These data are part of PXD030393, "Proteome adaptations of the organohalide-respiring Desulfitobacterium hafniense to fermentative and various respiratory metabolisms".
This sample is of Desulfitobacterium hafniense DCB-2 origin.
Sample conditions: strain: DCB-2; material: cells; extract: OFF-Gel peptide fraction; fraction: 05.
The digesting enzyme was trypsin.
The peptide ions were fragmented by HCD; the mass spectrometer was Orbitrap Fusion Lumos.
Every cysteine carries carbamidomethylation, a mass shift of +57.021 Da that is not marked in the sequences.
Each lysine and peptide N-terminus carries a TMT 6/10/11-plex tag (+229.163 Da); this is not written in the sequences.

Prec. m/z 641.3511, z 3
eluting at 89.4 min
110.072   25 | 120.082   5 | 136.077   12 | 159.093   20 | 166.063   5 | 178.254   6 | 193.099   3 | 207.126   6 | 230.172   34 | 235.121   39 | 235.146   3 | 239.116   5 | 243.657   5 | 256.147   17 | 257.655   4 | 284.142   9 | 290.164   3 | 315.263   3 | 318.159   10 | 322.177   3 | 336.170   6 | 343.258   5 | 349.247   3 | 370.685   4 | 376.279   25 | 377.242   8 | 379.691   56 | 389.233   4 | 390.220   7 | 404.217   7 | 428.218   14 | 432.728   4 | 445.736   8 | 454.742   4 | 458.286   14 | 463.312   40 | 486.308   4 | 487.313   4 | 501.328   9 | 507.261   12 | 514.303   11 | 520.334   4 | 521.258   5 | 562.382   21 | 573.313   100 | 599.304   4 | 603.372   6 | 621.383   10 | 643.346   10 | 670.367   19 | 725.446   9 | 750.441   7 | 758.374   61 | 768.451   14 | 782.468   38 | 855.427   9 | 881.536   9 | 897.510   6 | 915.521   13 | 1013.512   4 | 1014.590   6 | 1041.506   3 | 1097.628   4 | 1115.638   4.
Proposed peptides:
- FHEDPWVGYVSK, confident, 99%
Mods: only the fixed ones | Calculated monoisotopic mass: 1921.0140 Da | Explained intensity: 56% | Cleavages seen: 11 of 11 | Source protein: Methionine aminopeptidase (map, B8FQ36) | Residues: 217-228 | Measured neutral mass: 1921.031 Da
Identified fragments: 376.279 y1; 463.312 y2; 562.382 y3; 725.446 y4; 782.468 y5; 881.536 y6; 377.242 b1; 514.303 b2; 257.655 b2^2+; 643.346 b3; 322.177 b3^2+; 758.374 b4; 379.691 b4^2+; 855.427 b5; 428.218 b5^2+; 1041.506 b6; 521.258 b6^2+; 599.304 b8^2+; 370.685 b4-H2O^2+; 349.247 a1; 486.308 a2; 1013.512 a6; 256.147 int. PW-CO; 284.142 int. PW; 110.072 imm. H; 120.082 imm. F; 136.077 imm. Y; 159.093 imm. W; 230.172 tag ion